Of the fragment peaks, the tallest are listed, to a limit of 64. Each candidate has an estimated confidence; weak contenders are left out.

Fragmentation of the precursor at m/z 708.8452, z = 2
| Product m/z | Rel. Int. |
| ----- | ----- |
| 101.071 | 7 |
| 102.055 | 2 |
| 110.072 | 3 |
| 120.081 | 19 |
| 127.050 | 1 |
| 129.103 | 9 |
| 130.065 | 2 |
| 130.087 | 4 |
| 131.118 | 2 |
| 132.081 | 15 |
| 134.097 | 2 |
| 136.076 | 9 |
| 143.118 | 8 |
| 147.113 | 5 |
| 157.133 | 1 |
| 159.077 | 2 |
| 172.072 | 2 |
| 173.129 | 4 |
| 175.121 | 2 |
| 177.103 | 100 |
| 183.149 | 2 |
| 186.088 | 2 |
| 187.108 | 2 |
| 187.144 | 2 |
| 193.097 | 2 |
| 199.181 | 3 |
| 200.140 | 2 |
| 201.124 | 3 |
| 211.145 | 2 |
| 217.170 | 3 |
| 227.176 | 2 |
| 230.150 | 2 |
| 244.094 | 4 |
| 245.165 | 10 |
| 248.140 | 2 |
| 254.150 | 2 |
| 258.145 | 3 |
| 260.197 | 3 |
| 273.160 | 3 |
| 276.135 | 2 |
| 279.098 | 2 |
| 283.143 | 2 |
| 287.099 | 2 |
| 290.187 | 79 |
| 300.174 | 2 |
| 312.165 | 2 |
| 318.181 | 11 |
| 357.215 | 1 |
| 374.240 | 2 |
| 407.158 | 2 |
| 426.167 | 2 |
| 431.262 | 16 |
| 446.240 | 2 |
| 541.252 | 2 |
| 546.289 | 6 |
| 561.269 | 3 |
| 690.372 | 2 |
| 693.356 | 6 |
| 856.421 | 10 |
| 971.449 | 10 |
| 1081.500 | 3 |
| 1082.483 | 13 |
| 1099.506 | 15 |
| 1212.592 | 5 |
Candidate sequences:
- [Carbamidomethyl]-FLQDYFDGNLK, moderate, 80%
Fragment annotation:
imm(Q) 101.07
imm(F) 120.08
y1-H2O+ 129.10
y1-NH3+ 130.09
imm(Y) 136.08
y1+ 147.11
int. GN 172.07
a1+ 177.10
int. QD 244.09
y2+ 260.20
int. DY 279.10
int. DGN 287.10
a2+ 290.19
b2-H2O+ 300.17
b2+ 318.18
y3-NH3+ 357.22
y3+ 374.24
int. QDY 407.16
int. DYF 426.17
y4+ 431.26
b3+ 446.24
y9-H2O++ 541.25
y5+ 546.29
b4+ 561.27
y6+ 693.36
y7+ 856.42
y8+ 971.45
y9-H2O+ 1081.50
y9-NH3+ 1082.48
y9+ 1099.51
y10+ 1212.59

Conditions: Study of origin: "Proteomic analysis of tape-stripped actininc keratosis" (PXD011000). Organism of origin: Homo sapiens. Recorded for this sample: material: skin stratum corneum (tape strip); clinical group: actinic keratosis lesion. Enzyme used for proteolysis: trypsin. Measured on Q Exactive (HCD).